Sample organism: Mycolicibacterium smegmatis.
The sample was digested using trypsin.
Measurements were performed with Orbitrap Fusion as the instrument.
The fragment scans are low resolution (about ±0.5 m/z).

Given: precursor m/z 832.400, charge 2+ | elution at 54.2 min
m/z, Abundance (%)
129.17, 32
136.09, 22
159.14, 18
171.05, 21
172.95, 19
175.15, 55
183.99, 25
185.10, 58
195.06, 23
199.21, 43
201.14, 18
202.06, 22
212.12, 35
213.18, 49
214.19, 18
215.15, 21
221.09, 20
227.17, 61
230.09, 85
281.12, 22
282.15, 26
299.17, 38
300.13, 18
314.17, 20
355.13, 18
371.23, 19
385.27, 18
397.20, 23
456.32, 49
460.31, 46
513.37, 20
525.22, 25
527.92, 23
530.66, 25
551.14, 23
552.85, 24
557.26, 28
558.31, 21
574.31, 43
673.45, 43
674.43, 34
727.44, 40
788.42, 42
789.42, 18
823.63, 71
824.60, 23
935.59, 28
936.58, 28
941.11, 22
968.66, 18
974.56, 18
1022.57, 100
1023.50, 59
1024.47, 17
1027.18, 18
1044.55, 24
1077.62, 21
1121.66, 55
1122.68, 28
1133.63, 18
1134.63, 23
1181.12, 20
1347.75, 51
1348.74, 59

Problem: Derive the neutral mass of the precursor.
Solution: The expression (m/z − 1.00728) × 2 evaluates to 1662.785 Da.

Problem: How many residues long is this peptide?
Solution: Its length is 15 residues.

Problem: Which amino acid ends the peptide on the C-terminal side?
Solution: Arginine, i.e. R.

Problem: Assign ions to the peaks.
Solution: 175.15 = y1 +R, 460.31 = y4 +PTS, 574.31 = y5 +N, 673.45 = y6 +V, 788.42 = y7 +D, 935.59 = y8 +F, 1022.57 = y9 +S, 1121.66 = y10 +V, 1347.75 = y12 +PE, 230.09 = b2 +QT, 557.26 = y5-NH3, 212.12 = b2-H2O, 213.18 = b2-NH3, 299.17 = b3-H2O, 397.20 = b4-NH3, 525.22 = b5-H2O, 974.56 = b9-NH3, 202.06 = a2, 823.63 = p-H2O 2+, 789.42 = y7 13C, 1023.50 = y9 13C, 1122.68 = y10 13C

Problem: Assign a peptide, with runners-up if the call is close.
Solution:
* QTSPEVSFDVNPTSR (99%)

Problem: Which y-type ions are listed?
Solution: y1, y4, y5, y6, y7, y8, y9, y10 and y12.

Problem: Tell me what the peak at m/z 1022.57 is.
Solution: The peak at m/z 1022.57 belongs to y9, i.e. the last 9 residues (SFDVNPTSR), charge 1+.

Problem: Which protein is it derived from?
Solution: Aconitate hydratase (MSMEI_1081, I7G321), residues 316 to 330.

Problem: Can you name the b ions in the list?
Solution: b2.